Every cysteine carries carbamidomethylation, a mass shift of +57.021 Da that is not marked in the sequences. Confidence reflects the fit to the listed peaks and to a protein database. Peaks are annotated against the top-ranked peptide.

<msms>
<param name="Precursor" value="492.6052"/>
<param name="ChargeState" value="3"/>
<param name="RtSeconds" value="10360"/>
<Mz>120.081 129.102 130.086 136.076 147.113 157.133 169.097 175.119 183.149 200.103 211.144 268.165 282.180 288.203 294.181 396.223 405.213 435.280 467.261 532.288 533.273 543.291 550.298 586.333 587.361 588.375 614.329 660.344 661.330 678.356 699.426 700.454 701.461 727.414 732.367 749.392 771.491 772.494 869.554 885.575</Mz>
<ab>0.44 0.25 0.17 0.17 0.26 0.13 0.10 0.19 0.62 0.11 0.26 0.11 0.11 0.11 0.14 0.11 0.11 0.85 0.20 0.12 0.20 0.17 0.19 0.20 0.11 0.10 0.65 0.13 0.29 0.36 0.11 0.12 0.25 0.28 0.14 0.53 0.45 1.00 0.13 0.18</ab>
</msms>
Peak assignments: 120.081 (Imm-F) | 129.102 (y1-H2O) | 130.086 (y1-NH3) | 147.113 (y1) | 200.103 (internal-AQ) | 268.165 (internal-PGL) | 294.181 (y2) | 396.223 (internal-PGLGA) | 405.213 (y3-NH3) | 467.261 (y8(2+)) | 532.288 (y4-H2O) | 533.273 (y4-NH3) | 543.291 (b6) | 550.298 (y4) | 586.333 (a7) | 614.329 (b7) | 661.330 (y5-NH3) | 678.356 (y5) | 727.414 (b8) | 732.367 (y6-NH3) | 749.392 (y6)
Hits:
1) FPGLGAALAQQQFK (99%)
Modifications: none
Monoisotopic mass: 1474.7932 Da
Precursor mass error: +0.4 ppm
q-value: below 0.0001

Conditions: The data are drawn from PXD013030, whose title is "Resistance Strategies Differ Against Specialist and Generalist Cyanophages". Peptides were generated by digestion with trypsin. The peptide ions were fragmented by HCD; the mass spectrometer was Q Exactive.